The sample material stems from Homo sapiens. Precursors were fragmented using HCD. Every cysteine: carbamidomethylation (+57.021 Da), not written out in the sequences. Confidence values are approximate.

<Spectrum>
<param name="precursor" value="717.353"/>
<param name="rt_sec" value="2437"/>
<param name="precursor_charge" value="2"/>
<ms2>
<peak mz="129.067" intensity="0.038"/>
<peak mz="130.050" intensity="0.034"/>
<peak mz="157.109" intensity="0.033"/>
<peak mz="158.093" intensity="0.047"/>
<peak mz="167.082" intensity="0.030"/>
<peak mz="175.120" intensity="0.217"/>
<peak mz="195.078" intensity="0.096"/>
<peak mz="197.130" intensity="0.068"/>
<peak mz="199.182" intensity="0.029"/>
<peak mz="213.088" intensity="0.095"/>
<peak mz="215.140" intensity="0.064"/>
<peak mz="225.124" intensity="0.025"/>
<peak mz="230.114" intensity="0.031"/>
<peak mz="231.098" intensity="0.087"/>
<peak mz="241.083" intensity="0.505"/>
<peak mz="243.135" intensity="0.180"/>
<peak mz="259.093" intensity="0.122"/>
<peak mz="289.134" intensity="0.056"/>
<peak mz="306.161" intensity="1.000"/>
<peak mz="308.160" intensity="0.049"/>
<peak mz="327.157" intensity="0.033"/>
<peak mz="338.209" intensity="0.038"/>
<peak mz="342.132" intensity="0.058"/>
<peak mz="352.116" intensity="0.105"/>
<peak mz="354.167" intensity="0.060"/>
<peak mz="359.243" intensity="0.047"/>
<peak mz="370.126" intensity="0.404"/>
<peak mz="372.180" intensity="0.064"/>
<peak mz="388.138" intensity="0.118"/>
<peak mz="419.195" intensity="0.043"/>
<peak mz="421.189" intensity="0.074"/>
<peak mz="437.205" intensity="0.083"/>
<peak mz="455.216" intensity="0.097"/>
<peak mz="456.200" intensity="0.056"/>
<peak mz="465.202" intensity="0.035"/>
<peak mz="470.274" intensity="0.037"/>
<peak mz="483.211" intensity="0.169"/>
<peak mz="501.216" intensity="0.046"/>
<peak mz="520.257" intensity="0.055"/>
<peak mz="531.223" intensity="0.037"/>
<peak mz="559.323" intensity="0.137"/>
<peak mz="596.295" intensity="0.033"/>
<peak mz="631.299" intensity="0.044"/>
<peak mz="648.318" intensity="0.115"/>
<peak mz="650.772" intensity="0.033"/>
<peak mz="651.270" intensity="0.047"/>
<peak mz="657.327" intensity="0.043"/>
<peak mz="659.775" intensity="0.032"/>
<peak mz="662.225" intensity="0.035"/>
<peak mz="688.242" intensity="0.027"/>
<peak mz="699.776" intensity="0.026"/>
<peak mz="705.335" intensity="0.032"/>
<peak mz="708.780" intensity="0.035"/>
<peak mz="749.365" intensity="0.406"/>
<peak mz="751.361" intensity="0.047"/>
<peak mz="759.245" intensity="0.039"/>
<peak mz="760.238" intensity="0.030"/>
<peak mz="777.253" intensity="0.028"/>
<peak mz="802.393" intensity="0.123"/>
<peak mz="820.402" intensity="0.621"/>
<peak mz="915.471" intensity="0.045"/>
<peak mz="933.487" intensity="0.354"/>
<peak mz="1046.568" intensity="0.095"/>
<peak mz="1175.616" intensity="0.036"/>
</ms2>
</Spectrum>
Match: EEELLATQVDMR
Probability correct: 0.99
Competing matches: none found
Mods: none
Share of listed intensity explained: 74%
Bond coverage: 10 of 11
Protein match: Coiled-coil domain-containing protein 50 (CCDC50, Q8IVM0)
Precursor neutral mass: 1432.691 Da
Order not shown by the fragments: none
Ions assigned: 157.109 y1-H2O; 158.093 y1-NH3; 175.120 y1; 215.140 int(EL-CO); 225.124 int(EL-H2O); 230.114 int(TQ); 231.098 a2; 241.083 b2-H2O; 243.135 int(EL); 259.093 b2; 289.134 y2-NH3; 306.161 y2; 354.167 int(EEL-H2O); 370.126 b3-H2O; 372.180 int(EEL); 388.138 b3; 421.189 y3; 483.211 b4-H2O; 520.257 y4; 596.295 b5-H2O; 648.318 y5; 749.365 y6; 802.393 y7-H2O; 820.402 y7; 915.471 y8-H2O; 933.487 y8; 1046.568 y9; 1175.616 y10